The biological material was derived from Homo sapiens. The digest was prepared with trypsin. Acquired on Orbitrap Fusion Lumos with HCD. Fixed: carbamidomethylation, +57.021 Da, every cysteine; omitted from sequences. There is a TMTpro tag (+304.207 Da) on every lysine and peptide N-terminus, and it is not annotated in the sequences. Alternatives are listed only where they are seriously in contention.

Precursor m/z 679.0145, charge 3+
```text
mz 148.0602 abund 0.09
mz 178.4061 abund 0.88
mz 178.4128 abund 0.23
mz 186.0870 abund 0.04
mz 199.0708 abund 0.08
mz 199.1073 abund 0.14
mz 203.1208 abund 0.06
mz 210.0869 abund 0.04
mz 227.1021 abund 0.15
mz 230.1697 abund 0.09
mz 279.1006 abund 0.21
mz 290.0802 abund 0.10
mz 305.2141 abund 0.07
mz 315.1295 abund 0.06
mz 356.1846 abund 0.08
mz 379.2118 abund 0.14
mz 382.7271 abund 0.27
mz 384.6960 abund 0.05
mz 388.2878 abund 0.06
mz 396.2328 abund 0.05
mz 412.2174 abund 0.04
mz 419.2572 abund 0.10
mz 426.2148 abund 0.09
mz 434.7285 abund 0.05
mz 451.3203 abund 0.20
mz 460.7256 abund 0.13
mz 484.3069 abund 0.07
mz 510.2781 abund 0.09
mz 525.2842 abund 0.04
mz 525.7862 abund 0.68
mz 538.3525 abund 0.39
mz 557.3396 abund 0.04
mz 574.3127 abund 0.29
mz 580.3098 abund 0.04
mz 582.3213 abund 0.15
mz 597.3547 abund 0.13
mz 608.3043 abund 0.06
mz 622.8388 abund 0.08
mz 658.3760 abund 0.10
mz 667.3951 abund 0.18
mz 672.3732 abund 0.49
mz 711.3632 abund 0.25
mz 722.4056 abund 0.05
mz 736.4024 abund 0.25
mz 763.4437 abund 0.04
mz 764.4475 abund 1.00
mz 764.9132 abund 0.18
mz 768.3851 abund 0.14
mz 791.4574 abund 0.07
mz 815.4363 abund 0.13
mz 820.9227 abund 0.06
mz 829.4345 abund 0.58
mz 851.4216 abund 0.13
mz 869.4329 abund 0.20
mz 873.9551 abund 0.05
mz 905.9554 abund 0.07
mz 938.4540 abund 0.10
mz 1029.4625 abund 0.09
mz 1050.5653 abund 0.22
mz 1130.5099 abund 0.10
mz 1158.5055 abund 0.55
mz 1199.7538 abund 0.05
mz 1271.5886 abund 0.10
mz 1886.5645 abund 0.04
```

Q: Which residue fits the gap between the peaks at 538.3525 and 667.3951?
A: Here the gap is 129.0426, a match for glutamate (E) with its residue mass of 129.0426.

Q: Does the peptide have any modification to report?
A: No modifications to list.

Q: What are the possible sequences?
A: NYEGTCEIPESK, 0.99

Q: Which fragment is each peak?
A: 451.32: y1 | 538.35: y2 | 667.40: y3 | 764.45: y4 | 382.73: y4^2 | 419.26: b1 | 582.32: b2 | 711.36: b3 | 768.39: b4 | 869.43: b5 | 1029.46: b6 | 1158.51: b7 | 1271.59: b8 | 851.42: b5-H2O | 1130.51: a7 | 305.21: whole tag

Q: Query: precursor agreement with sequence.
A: The calculated m/z equals 679.0148; accordingly, the error equals -0.4 ppm.